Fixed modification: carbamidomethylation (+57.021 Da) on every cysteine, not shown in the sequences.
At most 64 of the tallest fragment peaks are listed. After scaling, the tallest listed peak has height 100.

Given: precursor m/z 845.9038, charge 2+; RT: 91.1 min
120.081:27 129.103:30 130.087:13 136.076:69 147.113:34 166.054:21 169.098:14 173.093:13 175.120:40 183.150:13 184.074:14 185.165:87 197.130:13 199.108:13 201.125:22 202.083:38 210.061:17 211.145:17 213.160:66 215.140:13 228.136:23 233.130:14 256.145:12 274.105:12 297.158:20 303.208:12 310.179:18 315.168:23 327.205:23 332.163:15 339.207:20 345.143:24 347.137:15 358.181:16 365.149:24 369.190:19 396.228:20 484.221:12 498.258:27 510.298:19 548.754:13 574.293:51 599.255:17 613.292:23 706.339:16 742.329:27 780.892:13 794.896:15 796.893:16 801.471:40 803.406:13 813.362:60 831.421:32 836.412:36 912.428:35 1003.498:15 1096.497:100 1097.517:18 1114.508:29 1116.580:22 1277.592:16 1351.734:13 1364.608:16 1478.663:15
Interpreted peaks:
129.103	y1-H2O+
130.087	y1-NH3+
136.076	Imm-Y
147.113	y1+
184.074	int NS-H2O
185.165	a2+
202.083	int NS
213.160	b2+
228.136	int LN
297.158	int LNS-H2O
310.179	y2+
315.168	int LNS
327.205	b3+
347.137	int NSY-H2O
365.149	int NSY
396.228	b4-H2O+
498.258	y4+
548.754	y9-H2O++
613.292	y5+
742.329	y6+
813.362	y7+
912.428	y8+
1096.497	y9-H2O+
1114.508	y9+
1277.592	y10+
1364.608	y11+
1478.663	y12+
Proposed sequence: VLNSYW[Oxidation]VAEDSTYK
Posterior probability: 0.90
Modifications: oxidation on W6
Elemental formula: C77H111N17O26
Theoretical neutral mass: 1689.7886 Da
Precursor error: +2.6 ppm
Matched intensity: 55%
Bond coverage: 11 of 13
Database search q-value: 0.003
Protein match: Large ribosomal subunit protein eL15 (rpl-15, P91374)
Protein positions: 115-128
Protein's organism: Caenorhabditis elegans
Observed mass: 1689.793 Da
Residues whose order the peaks leave open: V1-L2, S11-T12

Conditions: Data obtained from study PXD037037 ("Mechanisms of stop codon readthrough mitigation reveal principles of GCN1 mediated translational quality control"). The study's record names Caenorhabditis elegans and Homo sapiens. Digestion: trypsin. Acquisition: HCD on Q Exactive HF.